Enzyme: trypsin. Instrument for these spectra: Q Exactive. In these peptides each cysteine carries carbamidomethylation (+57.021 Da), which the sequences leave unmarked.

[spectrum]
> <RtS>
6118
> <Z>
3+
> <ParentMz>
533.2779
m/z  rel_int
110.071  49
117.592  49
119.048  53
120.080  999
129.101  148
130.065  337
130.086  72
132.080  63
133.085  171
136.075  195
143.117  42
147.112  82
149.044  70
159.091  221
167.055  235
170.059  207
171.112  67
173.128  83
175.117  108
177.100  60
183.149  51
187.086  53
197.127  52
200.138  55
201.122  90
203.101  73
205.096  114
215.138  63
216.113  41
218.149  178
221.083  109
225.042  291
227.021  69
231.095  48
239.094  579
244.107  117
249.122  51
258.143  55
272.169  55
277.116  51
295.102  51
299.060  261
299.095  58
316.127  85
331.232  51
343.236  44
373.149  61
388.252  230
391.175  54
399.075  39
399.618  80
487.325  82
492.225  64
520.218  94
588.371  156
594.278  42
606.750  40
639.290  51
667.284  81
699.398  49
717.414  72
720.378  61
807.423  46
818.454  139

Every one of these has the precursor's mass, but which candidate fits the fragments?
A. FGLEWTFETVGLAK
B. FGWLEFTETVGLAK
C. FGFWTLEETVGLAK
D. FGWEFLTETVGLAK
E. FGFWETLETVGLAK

Which one? D, FGWEFLTETVGLAK. Matches among the b and y ions: 8 for A, 10 for B, 9 for C, 12 for D and 9 for E.

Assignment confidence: confident
Peak labels: {"y1": 147.11, "y2": 218.15, "y3": 331.23, "y4": 388.25, "y5": 487.33, "y6": 588.37, "y7": 717.41, "y8": 818.45, "b2": 205.10, "b3": 391.18, "b4": 520.22, "b5": 667.28, "y1-H2O": 129.10, "y1-NH3": 130.09, "y2-H2O": 200.14, "y2-NH3": 201.12, "y7-H2O": 699.40, "b2-H2O": 187.09, "a2": 177.10, "a4": 492.23, "a5": 639.29, "internal TVG": 258.14, "internal GWE": 373.15, "immonium F": 120.08, "immonium W": 159.09}